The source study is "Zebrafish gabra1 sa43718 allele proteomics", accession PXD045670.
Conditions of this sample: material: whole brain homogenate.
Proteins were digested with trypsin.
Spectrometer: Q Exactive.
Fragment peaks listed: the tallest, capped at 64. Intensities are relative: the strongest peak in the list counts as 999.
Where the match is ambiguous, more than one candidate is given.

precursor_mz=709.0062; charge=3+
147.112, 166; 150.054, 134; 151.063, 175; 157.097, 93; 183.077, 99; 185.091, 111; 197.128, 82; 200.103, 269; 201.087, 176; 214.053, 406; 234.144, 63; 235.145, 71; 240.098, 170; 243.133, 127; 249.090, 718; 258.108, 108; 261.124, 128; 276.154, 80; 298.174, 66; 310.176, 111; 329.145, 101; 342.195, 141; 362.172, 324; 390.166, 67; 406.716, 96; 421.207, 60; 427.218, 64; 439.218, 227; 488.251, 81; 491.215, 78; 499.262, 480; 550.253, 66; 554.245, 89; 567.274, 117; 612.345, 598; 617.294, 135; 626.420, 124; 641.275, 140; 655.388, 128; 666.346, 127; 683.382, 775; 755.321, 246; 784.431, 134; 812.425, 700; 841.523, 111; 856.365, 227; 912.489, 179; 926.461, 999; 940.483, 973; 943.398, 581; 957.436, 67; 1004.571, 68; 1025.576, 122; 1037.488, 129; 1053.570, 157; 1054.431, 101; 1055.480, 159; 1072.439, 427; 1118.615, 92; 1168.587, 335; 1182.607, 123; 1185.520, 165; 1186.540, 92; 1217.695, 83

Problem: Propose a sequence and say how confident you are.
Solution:
- RVNEIAEQLESTNSDYEK, probability 0.99

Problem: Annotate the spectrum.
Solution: 147.112 -> y1 +K, 276.154 -> y2 +E, 439.218 -> y3 +Y, 554.245 -> y4 +D, 641.275 -> y5 +S, 755.321 -> y6 +N, 856.365 -> y7 +T, 943.398 -> y8 +S, 1072.439 -> y9 +E, 1185.520 -> y10 +L, 499.262 -> b4, 612.345 -> b5 +I, 683.382 -> b6 +A, 342.195 -> b6 2+, 812.425 -> b7 +E, 406.716 -> b7 2+, 940.483 -> b8 +Q, 1053.570 -> b9 +L, 1182.607 -> b10 +E, 421.207 -> y3-H2O, 1054.431 -> y9-H2O, 655.388 -> a6, 784.431 -> a7, 912.489 -> a8, 1025.576 -> a9, 183.077 -> int. AE-H2O, 201.087 -> int. AE, 240.098 -> int. EQ-H2O, 243.133 -> int. EI, 258.108 -> int. EQ, 329.145 -> int. AEQ
Probably co-isolated: TM[Oxidation]LEPYVQEYK/2 at m/z 708.84, with 249.090 -> b2, 310.176 -> y2, 362.172 -> b3, 491.215 -> b4, 567.274 -> y4, 666.346 -> y5, 926.461 -> y7, 1168.587 -> y9